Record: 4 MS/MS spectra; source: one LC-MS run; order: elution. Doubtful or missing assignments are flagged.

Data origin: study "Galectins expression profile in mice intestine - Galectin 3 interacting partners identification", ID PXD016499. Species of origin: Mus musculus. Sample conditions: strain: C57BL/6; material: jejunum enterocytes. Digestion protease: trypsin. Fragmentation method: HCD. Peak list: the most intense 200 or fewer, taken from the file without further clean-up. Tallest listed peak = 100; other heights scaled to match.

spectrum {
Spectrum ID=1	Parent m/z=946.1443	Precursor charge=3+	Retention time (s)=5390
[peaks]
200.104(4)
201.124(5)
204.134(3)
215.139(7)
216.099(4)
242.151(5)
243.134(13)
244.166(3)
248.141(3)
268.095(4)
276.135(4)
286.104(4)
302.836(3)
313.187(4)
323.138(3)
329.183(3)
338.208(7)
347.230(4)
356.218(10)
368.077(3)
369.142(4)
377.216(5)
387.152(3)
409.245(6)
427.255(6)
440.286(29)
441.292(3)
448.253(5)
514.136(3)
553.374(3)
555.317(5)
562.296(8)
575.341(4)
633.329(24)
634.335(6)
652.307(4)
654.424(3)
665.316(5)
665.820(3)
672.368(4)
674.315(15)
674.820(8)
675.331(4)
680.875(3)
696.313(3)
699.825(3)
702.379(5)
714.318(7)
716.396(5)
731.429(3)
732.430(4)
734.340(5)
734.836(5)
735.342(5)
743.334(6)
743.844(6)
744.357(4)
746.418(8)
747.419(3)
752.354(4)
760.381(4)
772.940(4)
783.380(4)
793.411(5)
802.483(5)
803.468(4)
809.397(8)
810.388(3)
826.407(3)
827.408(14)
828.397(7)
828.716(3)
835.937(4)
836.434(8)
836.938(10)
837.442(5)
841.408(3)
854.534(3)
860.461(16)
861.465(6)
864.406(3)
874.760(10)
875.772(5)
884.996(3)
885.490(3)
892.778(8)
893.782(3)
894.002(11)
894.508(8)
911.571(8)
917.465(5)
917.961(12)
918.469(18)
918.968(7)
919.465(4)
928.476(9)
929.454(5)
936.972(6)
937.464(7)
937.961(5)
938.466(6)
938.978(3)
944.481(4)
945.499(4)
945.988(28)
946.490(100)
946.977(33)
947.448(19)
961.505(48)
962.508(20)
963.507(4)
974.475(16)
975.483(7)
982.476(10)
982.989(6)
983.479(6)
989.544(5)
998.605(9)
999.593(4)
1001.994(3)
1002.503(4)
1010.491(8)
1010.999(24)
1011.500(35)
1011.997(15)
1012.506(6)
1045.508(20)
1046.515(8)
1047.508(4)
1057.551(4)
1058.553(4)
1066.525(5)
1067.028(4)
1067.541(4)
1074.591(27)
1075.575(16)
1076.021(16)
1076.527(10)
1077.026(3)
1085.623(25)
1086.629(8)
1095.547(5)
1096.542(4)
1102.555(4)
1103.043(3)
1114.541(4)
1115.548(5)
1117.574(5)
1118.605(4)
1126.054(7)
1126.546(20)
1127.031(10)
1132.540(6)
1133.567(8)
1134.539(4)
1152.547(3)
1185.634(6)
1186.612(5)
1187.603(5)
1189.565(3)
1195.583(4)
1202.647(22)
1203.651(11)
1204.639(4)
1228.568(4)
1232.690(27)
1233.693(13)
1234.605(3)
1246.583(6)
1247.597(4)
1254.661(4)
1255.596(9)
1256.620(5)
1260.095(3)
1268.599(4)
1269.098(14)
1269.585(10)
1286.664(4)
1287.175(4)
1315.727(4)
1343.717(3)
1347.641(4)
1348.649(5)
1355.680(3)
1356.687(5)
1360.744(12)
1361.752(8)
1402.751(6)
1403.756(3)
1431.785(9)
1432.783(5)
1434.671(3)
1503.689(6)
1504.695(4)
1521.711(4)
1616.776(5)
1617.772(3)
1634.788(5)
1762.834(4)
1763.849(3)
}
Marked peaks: 377.216 [y(3) +TTR]; 448.253 [y(4) +A]; 562.296 [y(5) +N]; 633.329 [y(6) +A]; 746.418 [y(7) +I]; 860.461 [y(8) +N]; 961.505 [y(9) +T]; 1074.591 [y(10) +I]; 1202.647 [y(11) +Q]; 1315.727 [y(12) +L]; 1402.751 [y(13) +S]; 276.135 [b(2) +(+57.02)-FA]; 714.318 [b(6)]; 827.408 [b(7) +I]; 974.475 [b(8) +F]; 1045.508 [b(9) +A]; 1132.540 [b(10) +S]; 1246.583 [b(11) +N]; 1347.641 [b(12) +T]; 674.315 [b(12)^2]; 1434.671 [b(13) +S]; 1521.711 [b(14) +S]; 1634.788 [b(15) +L]; 1762.834 [b(16) +Q]; 1102.555 [b(20)^2]; 944.481 [y(9)-NH3]; 1057.551 [y(10)-NH3]; 1185.634 [y(11)-NH3]; 696.313 [b(6)-H2O]; 809.397 [b(7)-H2O]; 1114.541 [b(10)-H2O]; 1228.568 [b(11)-H2O]; 665.316 [b(12)-H2O^2]; 1503.689 [b(14)-H2O]; 752.354 [b(14)-H2O^2]; 1616.776 [b(15)-H2O]; 929.454 [b(17)-H2O^2]; 248.141 [a(2)]; 329.183 [int. SLQ]; 634.335 [y(6) isotope]; 665.820 [b(12)-H2O^2 isotope]; 674.820 [b(12)^2 isotope]; 747.419 [y(7) isotope]; 861.465 [y(8) isotope]; 962.508 [y(9) isotope]; 963.507 [y(9) 2nd isotope]; 975.483 [b(8) isotope]; 1046.515 [b(9) isotope]; 1058.553 [y(10)-NH3 isotope]; 1115.548 [b(10)-H2O isotope]; 1203.651 [y(11) isotope]; 1247.597 [b(11) isotope]; 1348.649 [b(12) isotope]; 1403.756 [y(13) isotope]; 1504.695 [b(14)-H2O isotope]; 1617.772 [b(15)-H2O isotope]; 1763.849 [b(16) isotope]
Assignment: (+57.02)-FAAEHTIFASNTSSLQITNIANATTR (very low, 20%); FAAEH(+57.02)TIFASNTSSLQITNIANATTR (very low, 10%); FAAE(+57.02)HTIFASNTSSLQITNIANATTR (very low, 10%)
Measured neutral mass: 2835.411 Da

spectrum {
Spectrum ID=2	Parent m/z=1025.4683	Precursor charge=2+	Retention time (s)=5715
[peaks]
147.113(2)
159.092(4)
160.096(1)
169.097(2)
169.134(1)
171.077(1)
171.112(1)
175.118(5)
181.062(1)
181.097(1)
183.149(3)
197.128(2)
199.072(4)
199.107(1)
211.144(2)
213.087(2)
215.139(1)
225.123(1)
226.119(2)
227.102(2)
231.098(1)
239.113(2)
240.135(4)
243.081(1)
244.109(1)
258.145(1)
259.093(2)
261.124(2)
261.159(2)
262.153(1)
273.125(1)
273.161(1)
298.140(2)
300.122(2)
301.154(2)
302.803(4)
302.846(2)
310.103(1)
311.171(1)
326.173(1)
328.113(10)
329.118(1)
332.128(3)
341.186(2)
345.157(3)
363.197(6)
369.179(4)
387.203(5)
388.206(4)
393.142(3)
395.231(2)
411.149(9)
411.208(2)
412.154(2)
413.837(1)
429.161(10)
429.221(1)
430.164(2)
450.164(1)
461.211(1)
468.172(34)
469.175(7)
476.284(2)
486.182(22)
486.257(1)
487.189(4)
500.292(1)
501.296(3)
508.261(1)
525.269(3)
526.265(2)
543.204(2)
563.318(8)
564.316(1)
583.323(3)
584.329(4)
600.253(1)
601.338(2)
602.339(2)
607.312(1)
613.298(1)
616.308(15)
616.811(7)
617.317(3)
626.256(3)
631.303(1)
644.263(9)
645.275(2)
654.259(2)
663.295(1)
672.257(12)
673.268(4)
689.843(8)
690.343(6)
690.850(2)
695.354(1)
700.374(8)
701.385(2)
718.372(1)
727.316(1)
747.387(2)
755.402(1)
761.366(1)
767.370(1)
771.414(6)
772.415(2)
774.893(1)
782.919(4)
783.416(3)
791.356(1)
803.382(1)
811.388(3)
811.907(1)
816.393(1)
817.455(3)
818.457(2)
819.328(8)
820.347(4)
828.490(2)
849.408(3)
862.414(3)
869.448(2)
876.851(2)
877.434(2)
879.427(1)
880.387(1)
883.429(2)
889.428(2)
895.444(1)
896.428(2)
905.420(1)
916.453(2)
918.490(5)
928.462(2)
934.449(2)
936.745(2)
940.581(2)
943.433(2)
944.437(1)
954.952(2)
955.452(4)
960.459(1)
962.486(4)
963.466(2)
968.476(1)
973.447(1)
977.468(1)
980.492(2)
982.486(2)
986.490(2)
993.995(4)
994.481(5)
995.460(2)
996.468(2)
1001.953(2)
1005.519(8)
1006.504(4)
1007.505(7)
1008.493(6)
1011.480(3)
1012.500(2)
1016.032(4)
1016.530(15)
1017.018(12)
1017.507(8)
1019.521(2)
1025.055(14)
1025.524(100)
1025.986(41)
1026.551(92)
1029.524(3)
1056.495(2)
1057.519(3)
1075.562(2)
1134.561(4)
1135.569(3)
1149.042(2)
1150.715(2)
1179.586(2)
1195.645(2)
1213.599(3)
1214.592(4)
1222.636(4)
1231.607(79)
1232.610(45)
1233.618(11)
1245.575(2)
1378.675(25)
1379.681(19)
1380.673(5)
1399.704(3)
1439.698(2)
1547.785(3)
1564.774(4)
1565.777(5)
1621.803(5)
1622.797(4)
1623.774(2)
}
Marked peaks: 175.118 [y(1) +R]; 262.153 [y(2) +S]; 363.197 [y(3) +T]; 476.284 [y(4) +I]; 563.318 [y(5) +S]; 700.374 [y(6) +H]; 771.414 [y(7) +A]; 918.490 [y(8) +F]; 1005.519 [y(9) +S]; 1134.561 [y(10) +E]; 1231.607 [y(11) +P]; 616.308 [y(11)^2]; 1378.675 [y(12) +F]; 689.843 [y(12)^2]; 1564.774 [y(13) +W]; 1621.803 [y(14) +G]; 811.388 [y(14)^2]; 954.952 [y(17)^2 +GET]; 199.072 [b(2) +(+26.02)-DG]; 328.113 [b(3) +E]; 429.161 [b(4) +T]; 486.182 [b(5) +G]; 672.257 [b(6) +W]; 819.328 [b(7) +F]; 1213.599 [y(11)-H2O]; 1214.592 [y(11)-NH3]; 607.312 [y(11)-H2O^2]; 181.062 [b(2)-H2O]; 310.103 [b(3)-H2O]; 411.149 [b(4)-H2O]; 468.172 [b(5)-H2O]; 654.259 [b(6)-H2O]; 171.077 [a(2)]; 300.122 [a(3)]; 197.128 [int. IT-H2O]; 199.107 [int. PE-CO]; 213.087 [int. ET-H2O]; 215.139 [int. IT]; 227.102 [int. PE]; 231.098 [int. ET]; 244.109 [int. GW]; 345.157 [int. TGW]; 159.092 [W immonium]; 160.096 [W immonium isotope]; 329.118 [b(3) isotope]; 412.154 [b(4)-H2O isotope]; 430.164 [b(4) isotope]; 469.175 [b(5)-H2O isotope]; 487.189 [b(5) isotope]; 564.316 [y(5) isotope]; 616.811 [y(11)^2 isotope]; 617.317 [y(11)^2 2nd isotope]; 690.343 [y(12)^2 isotope]; 690.850 [y(12)^2 2nd isotope]; 772.415 [y(7) isotope]; 955.452 [y(17)^2 isotope]; 1135.569 [y(10) isotope]; 1232.610 [y(11) isotope]; 1233.618 [y(11) 2nd isotope]; 1379.681 [y(12) isotope]; 1380.673 [y(12) 2nd isotope]; 1565.777 [y(13) isotope]; 1622.797 [y(14) isotope]
Assignment: (+26.02)-DGETGWFPESFAHSITSR (high, 90%)
Monoisotopic mass: 2048.9228 Da
Share of listed intensity explained: 45%
Bonds covered: 17 of 17
Measured neutral mass: 2048.922 Da

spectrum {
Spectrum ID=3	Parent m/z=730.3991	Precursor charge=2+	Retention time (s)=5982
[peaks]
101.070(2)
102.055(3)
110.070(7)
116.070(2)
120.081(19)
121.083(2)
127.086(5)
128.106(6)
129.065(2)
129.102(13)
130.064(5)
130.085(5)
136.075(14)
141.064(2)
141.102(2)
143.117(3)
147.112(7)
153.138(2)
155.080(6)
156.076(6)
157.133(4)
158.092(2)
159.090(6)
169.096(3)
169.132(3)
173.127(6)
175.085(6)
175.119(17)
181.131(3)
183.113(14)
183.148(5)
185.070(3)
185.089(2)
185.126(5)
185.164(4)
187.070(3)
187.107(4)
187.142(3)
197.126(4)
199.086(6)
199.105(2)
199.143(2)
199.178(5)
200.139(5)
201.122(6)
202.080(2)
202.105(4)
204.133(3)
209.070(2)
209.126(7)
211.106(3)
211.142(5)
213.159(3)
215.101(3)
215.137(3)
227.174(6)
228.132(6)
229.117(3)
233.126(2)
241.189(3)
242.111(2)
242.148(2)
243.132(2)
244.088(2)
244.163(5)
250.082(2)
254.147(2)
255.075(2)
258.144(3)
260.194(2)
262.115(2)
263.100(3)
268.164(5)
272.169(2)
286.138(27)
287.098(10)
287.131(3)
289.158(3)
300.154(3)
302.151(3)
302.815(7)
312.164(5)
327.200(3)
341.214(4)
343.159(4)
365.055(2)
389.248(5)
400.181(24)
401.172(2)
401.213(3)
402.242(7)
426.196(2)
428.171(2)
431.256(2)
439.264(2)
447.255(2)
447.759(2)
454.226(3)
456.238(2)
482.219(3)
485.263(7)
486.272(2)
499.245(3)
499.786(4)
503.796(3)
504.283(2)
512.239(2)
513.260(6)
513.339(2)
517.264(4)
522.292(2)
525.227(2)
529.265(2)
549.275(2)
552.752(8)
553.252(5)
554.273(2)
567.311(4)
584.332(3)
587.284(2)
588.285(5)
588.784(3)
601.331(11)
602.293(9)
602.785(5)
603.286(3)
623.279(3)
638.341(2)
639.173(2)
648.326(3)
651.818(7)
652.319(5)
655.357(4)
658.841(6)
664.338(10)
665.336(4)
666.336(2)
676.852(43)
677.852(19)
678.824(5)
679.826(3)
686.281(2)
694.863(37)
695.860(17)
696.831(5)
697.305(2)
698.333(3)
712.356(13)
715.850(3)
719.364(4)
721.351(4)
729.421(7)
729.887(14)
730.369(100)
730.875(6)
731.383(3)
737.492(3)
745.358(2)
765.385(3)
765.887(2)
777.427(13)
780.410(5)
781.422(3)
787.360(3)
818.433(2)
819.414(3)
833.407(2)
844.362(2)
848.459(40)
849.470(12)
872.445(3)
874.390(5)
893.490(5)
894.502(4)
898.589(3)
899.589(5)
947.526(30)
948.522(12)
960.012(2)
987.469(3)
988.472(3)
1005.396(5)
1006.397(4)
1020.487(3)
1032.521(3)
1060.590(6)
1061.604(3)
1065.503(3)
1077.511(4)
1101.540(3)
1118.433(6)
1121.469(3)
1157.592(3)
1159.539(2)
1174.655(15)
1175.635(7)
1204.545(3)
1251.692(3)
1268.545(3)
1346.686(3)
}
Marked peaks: 175.119 [y(1) +R]; 289.158 [y(2) +N]; 402.242 [y(3) +I]; 517.264 [y(4) +D]; 664.338 [y(5) +F]; 777.427 [y(6) +I]; 848.459 [y(7) +A]; 947.526 [y(8) +V]; 1174.655 [y(10) +NL]; 286.138 [b(2) +(+57.02)-LD]; 400.181 [b(3) +N]; 513.260 [b(4) +L]; 158.092 [y(1)-NH3]; 522.292 [y(9)-NH3^2]; 143.117 [a(1)]; 258.144 [a(2)]; 327.200 [int. NLV]; 343.159 [int. DNL]; 120.081 [F immonium]; 121.083 [F immonium isotope]; 665.336 [y(5) isotope]; 666.336 [y(5) 2nd isotope]; 849.470 [y(7) isotope]; 948.522 [y(8) isotope]
Assignment: (+57.02)-LDNLVAIFDINR (low, 60%); LD(+57.02)NLVAIFDINR (very low, 15%)
Measured neutral mass: 1458.784 Da

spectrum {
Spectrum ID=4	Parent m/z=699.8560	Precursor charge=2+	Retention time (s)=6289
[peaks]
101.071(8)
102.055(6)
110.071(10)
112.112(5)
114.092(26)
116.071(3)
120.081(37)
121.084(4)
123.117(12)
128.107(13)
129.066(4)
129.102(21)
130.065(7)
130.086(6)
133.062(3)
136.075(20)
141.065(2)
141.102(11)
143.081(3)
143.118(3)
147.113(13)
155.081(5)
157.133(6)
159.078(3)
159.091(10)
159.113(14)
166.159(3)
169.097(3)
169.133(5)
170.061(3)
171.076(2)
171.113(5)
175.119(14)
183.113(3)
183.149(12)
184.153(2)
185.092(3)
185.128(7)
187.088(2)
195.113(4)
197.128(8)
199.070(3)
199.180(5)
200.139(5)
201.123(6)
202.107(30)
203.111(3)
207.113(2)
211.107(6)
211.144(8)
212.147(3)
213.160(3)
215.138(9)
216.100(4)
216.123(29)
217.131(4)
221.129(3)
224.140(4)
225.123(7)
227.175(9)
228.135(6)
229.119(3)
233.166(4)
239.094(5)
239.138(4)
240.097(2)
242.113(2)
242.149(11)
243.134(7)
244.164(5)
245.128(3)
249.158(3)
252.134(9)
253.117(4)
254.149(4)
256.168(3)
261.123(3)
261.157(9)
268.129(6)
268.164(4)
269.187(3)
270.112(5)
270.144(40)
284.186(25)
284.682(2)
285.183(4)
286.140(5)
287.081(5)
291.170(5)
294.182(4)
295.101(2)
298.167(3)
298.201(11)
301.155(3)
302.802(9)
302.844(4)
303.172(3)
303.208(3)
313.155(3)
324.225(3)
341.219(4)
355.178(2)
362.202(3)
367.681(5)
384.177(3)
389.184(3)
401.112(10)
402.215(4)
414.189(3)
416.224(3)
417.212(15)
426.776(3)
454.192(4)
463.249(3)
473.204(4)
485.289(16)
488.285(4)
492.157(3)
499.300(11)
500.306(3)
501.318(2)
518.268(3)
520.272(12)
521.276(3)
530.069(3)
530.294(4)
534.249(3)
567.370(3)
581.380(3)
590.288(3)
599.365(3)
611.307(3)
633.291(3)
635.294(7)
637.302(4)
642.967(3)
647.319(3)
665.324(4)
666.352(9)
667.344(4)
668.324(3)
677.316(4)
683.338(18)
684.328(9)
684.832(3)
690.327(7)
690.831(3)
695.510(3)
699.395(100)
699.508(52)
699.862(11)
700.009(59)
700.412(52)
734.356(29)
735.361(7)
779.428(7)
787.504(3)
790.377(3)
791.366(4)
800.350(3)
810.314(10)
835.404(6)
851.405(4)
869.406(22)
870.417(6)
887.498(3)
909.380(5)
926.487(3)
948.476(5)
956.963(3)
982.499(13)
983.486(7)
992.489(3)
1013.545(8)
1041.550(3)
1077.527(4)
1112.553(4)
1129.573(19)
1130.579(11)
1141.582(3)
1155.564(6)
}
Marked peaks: 147.113 [y(1) +K]; 261.157 [y(2) +N]; 362.202 [y(3) +T]; 463.249 [y(4) +T]; 520.272 [y(5) +G]; 683.338 [y(6) +Y]; 869.406 [y(7) +W]; 982.499 [y(8) +L]; 1129.573 [y(9) +F]; 270.144 [b(2) +(+42.01)-VQ]; 417.212 [b(3) +F]; 530.294 [b(4) +L]; 129.102 [y(1)-H2O]; 130.086 [y(1)-NH3]; 665.324 [y(6)-H2O]; 851.405 [y(7)-H2O]; 1112.553 [y(9)-NH3]; 252.134 [b(2)-H2O]; 253.117 [b(2)-NH3]; 114.092 [a(1)]; 242.149 [a(2)]; 101.071 [Q immonium]; 120.081 [F immonium]; 136.075 [Y immonium]; 159.091 [W immonium]; 121.084 [F immonium isotope]; 521.276 [y(5) isotope]; 870.417 [y(7) isotope]; 1130.579 [y(9) isotope]
Assignment: (+42.01)-VQFLWYGTTNK (high, 85%)
Molecular formula: C67H95N15O18
Monoisotopic mass: 1397.6980 Da
Share of listed intensity explained: 25%
Bonds covered: 9 of 10
Measured neutral mass: 1397.697 Da